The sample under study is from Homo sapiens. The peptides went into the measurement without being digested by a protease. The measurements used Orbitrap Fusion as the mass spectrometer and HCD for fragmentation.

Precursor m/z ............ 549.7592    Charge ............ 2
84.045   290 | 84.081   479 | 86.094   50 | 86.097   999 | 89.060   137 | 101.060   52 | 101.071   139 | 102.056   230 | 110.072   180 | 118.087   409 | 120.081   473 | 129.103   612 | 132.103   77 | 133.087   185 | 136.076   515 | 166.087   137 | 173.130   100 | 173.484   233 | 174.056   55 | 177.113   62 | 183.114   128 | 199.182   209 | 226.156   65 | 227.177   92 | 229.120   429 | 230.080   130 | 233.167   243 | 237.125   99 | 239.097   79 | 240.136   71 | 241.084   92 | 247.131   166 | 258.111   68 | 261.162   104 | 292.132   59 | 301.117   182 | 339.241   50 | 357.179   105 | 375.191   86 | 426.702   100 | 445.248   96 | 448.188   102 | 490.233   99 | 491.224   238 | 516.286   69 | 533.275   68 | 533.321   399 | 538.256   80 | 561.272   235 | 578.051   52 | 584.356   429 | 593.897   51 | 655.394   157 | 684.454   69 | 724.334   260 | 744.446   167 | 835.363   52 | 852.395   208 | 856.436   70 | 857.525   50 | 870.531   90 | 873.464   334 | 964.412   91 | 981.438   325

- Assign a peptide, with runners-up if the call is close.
  FINDAYQEV [almost certain]

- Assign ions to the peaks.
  {"imm L/I": 86.10, "imm Y": 136.08, "imm F": 120.08, "y2-H2O": 229.12, "y1": 118.09, "b8": 981.44, "imm E-H2O": 84.05, "b6": 724.33, "a2": 233.17, "b5": 561.27, "imm E": 102.06, "b7": 852.40, "int(NDA)": 301.12, "y2": 247.13, "imm Q": 101.07, "int(ND)": 230.08, "y3-H2O": 357.18, "b2": 261.16, "b4": 490.23, "b8-NH3": 964.41, "y3": 375.19, "y4": 538.26, "a5": 533.28, "int(QE)": 258.11, "int(YQ)": 292.13, "b7-NH3": 835.36}

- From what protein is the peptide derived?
  Intermembrane lipid transfer protein VPS13A (VPS13A, Q96RL7), residues 1274 to 1282.